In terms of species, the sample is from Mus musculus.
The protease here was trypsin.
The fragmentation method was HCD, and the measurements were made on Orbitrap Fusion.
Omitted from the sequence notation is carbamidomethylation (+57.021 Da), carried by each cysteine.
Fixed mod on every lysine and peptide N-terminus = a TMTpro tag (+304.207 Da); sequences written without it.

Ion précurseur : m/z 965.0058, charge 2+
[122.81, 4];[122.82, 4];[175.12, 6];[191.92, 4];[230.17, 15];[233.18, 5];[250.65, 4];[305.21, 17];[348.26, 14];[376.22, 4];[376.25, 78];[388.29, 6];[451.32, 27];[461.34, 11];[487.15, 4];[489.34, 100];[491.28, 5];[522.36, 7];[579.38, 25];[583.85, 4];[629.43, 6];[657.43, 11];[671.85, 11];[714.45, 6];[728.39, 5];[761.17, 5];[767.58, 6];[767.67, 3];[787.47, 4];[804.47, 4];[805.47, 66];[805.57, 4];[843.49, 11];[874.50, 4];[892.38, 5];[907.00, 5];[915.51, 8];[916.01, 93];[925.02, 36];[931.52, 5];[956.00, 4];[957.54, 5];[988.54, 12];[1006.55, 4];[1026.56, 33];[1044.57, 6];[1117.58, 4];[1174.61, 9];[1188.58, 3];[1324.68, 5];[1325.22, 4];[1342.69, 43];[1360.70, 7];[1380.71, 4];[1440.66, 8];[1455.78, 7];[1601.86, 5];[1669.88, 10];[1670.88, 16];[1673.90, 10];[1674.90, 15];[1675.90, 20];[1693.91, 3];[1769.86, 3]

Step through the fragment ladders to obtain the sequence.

The precursor has m/z 965.0058 and charge 2+, which gives a neutral mass of 1927.997 Da.

From a start of water plus a proton (19.018), the y ions read from the C-terminal end:
y1 451.32: +432.30 = K(+304.21)
y2 522.36: +71.04 = A
y3 579.38: +57.02 = G
y5 805.47: +226.09 = a gap that could be E + P
Gap between the last y ion and the whole peptide (MH+): 1123.53 = an unread stretch

Stepping through the b ions from the N-terminus, beginning from a proton (1.007):
b1 376.25: +375.24 = A with the terminal +304.21
b2 489.34: +113.09 = L/I
b4 657.43: +168.09 = a gap that could be A + P
b5 714.45: +57.02 = G
b6 843.49: +129.04 = E
b ion 957.54: +114.05 = maybe N, or G + G

b 957.54 plus y 805.47 differs from the neutral mass plus two protons by 167.00 = S(+79.97)

Sequence with mass gaps: AL<168.09>GE<114.05>S(+79.97)<226.09>GAK. L is written for L/I.

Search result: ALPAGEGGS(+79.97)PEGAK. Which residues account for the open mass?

The gap of 168.09 is PA, calculated 168.090.
The gap of 114.05 is GG, calculated 114.043.
The gap of 226.09 is PE, calculated 226.095.
The whole peptide comes to 1927.990 Da, against 1927.997 measured.

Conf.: 99%
Ions assigned:
tag ion 305.21
a(1) 348.26
b(1) 376.25
y(1) 451.32
a(2) 461.34
b(2) 489.34
y(2) 522.36
y(3) 579.38
a(4) 629.43
b(4) 657.43
y(12)-H3PO4^2 671.85
b(5) 714.45
y(13)-H3PO4^2 728.39
y(5)-H2O 787.47
y(5) 805.47
b(6) 843.49
y(6)-H3PO4 874.50
prec-H3PO4^2 916.01
y(7)-H3PO4 931.52
prec-H2O^2 956.00
b(8) 957.54
y(8)-H3PO4 988.54
b(9)-H3PO4 1026.56
y(9)-H3PO4 1117.58
y(10)-H3PO4 1174.61
y(12)-H3PO4 1342.69
b(13)-H3PO4 1380.71
y(13)-H3PO4 1455.78